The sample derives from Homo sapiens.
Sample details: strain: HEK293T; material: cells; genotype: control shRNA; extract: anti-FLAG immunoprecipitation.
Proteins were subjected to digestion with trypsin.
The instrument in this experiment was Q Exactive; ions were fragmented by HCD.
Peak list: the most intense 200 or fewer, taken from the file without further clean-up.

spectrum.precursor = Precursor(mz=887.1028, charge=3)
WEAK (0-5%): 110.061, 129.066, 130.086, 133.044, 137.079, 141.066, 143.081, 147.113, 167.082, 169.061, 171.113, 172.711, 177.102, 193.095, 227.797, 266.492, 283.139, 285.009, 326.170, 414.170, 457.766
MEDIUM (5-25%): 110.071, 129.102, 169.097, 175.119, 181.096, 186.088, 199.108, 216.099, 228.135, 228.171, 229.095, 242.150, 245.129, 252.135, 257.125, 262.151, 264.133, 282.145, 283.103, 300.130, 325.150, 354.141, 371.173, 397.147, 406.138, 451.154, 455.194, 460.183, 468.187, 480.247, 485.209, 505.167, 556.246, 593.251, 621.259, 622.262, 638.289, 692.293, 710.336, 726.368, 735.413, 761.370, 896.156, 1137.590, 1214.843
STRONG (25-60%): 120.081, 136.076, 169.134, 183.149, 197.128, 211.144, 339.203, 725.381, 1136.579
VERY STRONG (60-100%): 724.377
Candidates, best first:
1. ANNNAAVAPTTC[Carbamidomethyl]PLQPVTDPFAFSR: 90%
Modifications: carbamidomethylation on C12
Elemental formula: C116H179N33O37S
Matched intensity: 44%
Bonds covered: 9 of 24
Organism: Homo sapiens
Observed mass: 2658.287 Da
Residues the ladder does not order: A1-N2, V7-Q15, P16-D19, P20-F23
Ions assigned:
120.081: imm. F
133.044: imm. C(cam)
169.061: b2-NH3
175.119: y1
186.088: b2
242.150: internal AAV
257.125: internal NAA
262.151: y2
283.103: b3-NH3
300.130: b3
339.203: internal PLQ
371.173: internal C[Carbamidomethyl]PL
397.147: b4-NH3
414.170: b4
460.183: internal PTTC[Carbamidomethyl]
468.187: b5-NH3
485.209: b5
556.246: b6
638.289: b7-NH3
724.377: y6
725.381: y6 isotope
1136.579: y10
1137.590: y10 isotope